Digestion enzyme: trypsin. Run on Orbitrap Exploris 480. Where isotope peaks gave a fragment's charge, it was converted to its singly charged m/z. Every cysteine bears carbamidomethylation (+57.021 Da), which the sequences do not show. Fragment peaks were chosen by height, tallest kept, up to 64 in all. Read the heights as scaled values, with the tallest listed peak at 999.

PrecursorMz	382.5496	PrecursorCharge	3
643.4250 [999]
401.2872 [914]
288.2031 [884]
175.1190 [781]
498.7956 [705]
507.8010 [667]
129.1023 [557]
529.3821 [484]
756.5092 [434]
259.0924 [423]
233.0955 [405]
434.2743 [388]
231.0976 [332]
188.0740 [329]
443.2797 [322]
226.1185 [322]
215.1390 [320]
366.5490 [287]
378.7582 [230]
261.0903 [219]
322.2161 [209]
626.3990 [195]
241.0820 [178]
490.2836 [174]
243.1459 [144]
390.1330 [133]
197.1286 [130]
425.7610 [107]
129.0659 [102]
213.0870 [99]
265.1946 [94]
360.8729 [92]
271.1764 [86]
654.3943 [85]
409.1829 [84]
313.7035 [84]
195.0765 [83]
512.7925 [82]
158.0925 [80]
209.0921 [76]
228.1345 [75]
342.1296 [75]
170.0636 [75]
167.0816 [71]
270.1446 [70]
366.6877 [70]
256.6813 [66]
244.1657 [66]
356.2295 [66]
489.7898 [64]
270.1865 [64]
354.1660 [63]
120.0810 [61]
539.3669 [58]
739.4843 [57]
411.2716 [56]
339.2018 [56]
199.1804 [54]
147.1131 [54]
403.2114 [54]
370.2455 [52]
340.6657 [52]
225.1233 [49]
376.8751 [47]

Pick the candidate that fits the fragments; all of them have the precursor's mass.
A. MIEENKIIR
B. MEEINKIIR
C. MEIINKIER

B, namely MEEINKIIR. The number of matched b and y ions is 8 for A, 13 for B and 4 for C.

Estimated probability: 99%
Annotated peaks: 175.1190 y1+, 288.2031 y2+, 401.2872 y3+, 529.3821 y4+, 265.1946 y4++, 643.4250 y5+, 322.2161 y5++, 756.5092 y6+, 378.7582 y6++, 443.2797 y7++, 507.8010 y8++, 261.0903 b2+, 390.1330 b3+, 158.0925 y1-NH3+, 271.1764 y2-NH3+, 256.6813 y4-NH3++, 626.3990 y5-NH3+, 313.7035 y5-NH3++, 739.4843 y6-NH3+, 370.2455 y6-NH3++, 434.2743 y7-H2O++, 498.7956 y8-H2O++, 233.0955 a2+, 376.8751 precursor-NH3+++, 228.1345 int. IN, 231.0976 int. EE-CO, 241.0820 int. EE-H2O, 243.1459 int. NK, 259.0924 int. EE, 356.2295 int. INK